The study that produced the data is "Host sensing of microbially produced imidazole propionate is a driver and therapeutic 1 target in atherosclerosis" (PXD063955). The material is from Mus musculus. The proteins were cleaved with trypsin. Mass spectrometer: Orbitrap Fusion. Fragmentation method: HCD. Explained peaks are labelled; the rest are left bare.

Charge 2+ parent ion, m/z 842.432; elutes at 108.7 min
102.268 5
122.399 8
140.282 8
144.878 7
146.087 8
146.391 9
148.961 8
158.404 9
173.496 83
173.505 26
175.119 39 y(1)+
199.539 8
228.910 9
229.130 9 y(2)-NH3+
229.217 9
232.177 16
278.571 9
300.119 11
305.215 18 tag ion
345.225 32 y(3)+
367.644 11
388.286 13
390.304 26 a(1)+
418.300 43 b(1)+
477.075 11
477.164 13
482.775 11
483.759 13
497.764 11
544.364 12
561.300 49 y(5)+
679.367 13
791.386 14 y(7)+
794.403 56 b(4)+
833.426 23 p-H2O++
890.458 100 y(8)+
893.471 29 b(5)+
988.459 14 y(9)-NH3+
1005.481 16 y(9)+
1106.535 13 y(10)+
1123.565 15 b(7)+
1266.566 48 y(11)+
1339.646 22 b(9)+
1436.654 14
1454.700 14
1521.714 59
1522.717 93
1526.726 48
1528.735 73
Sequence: [TMTpro]-LC[Carbamidomethyl]TDVTESEVAR - almost certain
Formula: C63[13C]7H119N17[15N]2O26S | Share of listed intensity explained: 47% | Cleavages seen: 8 of 11 | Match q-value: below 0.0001 | Protein's organism: Mus musculus